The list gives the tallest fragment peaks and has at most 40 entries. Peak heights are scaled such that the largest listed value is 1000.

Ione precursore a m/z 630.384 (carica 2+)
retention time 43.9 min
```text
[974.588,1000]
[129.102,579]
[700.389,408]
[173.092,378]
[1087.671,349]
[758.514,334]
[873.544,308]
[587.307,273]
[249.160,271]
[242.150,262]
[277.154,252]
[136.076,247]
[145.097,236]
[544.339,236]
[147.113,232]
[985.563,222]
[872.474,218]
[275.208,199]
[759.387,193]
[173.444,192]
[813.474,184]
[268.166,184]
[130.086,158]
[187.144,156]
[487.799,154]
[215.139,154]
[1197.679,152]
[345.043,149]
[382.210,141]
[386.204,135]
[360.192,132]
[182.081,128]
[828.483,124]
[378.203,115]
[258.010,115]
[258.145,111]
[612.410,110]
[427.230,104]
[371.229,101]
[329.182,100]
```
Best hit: ATITDKELLKK (confidence 0.99)
Chemical formula: C56H102N14O18
Matched intensity: 62%
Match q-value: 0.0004
Protein match: Ankyrin repeat and KH domain-containing protein 1 (ANKHD1, Q8IWZ3)
Organism: Homo sapiens
Neutral mass: 1258.753 Da
Fragment ions: {"974.588": "y8", "129.102": "y1-H2O", "173.092": "b2", "1087.671": "y9", "758.514": "y6", "873.544": "y7", "145.097": "a2", "544.339": "y9 2+", "147.113": "y1", "985.563": "b9", "872.474": "b8", "275.208": "y2", "759.387": "b7", "268.166": "b3-H2O", "130.086": "y1-NH3", "187.144": "int(TI-CO)", "487.799": "y8 2+", "215.139": "int(TI)", "258.145": "int(KE)", "612.410": "y5-H2O", "371.229": "int(KEL)"}

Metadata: Sample organism: Homo sapiens. Note that the peptides were measured with no protease digestion. Instrument for these spectra: Orbitrap Fusion.